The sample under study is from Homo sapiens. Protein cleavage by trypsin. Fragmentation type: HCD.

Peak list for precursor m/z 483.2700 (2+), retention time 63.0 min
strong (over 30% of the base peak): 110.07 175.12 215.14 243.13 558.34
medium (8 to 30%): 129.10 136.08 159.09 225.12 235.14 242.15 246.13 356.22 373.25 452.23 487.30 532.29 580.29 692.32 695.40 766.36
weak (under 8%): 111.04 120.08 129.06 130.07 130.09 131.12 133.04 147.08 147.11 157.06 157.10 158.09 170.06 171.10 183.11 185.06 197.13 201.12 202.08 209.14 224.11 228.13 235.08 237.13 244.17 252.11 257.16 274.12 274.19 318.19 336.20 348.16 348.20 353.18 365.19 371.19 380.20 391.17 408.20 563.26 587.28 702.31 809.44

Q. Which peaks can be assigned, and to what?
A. y1 +R 175.12; y2 +V 274.19; y4 +NV 487.30; y5 +A 558.34; y6 +H 695.40; y6²⁺ 348.20; y7 +N 809.44; b1 +[Carbamyl]-L 157.10; b3 +NH 408.20; y1-NH3 158.09; y2-NH3 257.16; b3-NH3 391.17; a1 129.10; a3 380.20; immonium H 110.07

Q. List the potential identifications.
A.
- [Carbamyl]-LNHANVVR: 0.99

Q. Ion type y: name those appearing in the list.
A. y1, y2, y4, y5, y6 and y7.

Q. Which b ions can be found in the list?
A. b1 and b3.

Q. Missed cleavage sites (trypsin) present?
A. Count: 0.